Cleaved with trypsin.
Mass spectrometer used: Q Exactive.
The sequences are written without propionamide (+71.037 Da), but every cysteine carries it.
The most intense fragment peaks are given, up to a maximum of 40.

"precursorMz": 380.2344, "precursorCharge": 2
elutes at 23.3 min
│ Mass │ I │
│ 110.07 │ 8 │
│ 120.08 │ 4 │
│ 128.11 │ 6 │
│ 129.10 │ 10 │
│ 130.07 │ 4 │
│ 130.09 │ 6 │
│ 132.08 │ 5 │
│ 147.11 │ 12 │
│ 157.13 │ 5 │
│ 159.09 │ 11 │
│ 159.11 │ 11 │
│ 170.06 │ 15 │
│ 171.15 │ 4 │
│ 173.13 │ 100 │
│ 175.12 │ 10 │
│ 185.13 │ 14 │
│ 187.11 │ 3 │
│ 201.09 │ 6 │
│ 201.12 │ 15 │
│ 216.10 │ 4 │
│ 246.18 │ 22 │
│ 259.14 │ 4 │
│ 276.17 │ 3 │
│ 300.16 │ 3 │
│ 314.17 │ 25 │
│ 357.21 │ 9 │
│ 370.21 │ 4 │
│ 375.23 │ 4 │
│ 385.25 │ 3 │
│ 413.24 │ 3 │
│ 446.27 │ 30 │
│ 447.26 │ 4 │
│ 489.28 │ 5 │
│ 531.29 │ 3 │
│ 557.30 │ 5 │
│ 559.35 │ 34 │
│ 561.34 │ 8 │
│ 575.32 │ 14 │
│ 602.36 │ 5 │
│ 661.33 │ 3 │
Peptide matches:
* TVALEVK | 0.45
* SLLADLK | 0.05
* SIIADLK | 0.05
Fragment assignments for the first candidate: y1 = 147.11; y2 = 246.18; y3 = 375.23; y5 = 559.35; b2 = 201.12; b4 = 385.25; y1-H2O = 129.10; y1-NH3 = 130.09; y3-H2O = 357.21; a2 = 173.13; internal-AL-CO = 157.13; internal-AL = 185.13; internal-ALE = 314.17; internal-VALE = 413.24